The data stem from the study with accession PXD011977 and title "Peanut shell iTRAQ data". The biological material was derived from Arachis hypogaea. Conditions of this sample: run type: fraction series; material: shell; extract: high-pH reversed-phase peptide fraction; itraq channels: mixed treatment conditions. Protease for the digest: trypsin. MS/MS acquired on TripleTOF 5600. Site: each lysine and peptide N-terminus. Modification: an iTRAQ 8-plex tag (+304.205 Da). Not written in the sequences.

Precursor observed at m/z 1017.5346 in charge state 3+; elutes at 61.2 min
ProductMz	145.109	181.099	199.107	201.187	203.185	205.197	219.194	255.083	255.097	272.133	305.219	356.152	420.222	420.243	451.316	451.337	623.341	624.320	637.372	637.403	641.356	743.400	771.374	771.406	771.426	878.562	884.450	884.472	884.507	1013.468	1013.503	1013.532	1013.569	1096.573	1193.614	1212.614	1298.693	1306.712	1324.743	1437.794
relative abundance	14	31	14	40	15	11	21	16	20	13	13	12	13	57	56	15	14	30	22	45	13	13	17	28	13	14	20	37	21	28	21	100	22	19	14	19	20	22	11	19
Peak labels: 199.107: int. PT, 420.243: b1, 451.316: y1, 624.320: b3, 637.403: y2, 641.356: y8-17^2, 743.400: a4, 771.406: b4, 884.472: b5, 1013.532: b6, 1193.614: b8-18, 1298.693: y8, 1306.712: b9-18, 1437.794: b10
Sequences that fit:
- N[Deamidated]GFFIEPTIITDVTTSMQIWK [90%]
PTMs: deamidation on N1
Theoretical neutral mass: 3049.6296 Da
Backbone bonds with an ion: 9 of 20
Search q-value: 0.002
Precursor neutral mass: 3049.582 Da